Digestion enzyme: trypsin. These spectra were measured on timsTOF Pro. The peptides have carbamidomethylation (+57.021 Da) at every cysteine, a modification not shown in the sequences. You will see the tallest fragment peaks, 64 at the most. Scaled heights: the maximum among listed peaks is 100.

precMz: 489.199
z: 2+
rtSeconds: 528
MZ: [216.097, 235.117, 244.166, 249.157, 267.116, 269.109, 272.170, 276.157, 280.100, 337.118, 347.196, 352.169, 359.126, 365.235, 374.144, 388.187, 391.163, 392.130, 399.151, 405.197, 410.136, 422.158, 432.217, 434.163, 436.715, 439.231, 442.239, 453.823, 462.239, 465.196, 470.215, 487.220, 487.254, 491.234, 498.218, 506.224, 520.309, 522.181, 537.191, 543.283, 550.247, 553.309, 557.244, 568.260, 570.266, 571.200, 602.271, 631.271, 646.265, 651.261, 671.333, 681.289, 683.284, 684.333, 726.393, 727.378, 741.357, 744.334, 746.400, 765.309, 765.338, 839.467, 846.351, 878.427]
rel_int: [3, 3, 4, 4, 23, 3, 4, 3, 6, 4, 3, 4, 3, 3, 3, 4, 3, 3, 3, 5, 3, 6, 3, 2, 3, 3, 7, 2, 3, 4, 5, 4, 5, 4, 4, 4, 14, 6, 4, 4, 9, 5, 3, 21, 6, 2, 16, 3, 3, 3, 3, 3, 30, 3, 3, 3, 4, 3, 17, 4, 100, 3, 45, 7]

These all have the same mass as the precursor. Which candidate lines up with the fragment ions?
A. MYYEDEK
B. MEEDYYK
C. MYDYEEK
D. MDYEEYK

Candidate C, MYDYEEK. In terms of matched b and y ions, the counts are 3 for A, 1 for B, 6 for C and 3 for D.

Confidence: 99%
Assignments: 276.157 (y(2)); 405.197 (y(3)); 568.260 (y(4)); 683.284 (y(5)); 846.351 (y(6)); 410.136 (b(3)); 550.247 (y(4)-H2O); 392.130 (b(3)-H2O); 267.116 (a(2)); 422.158 (int. YEE); 571.200 (int. YDYE)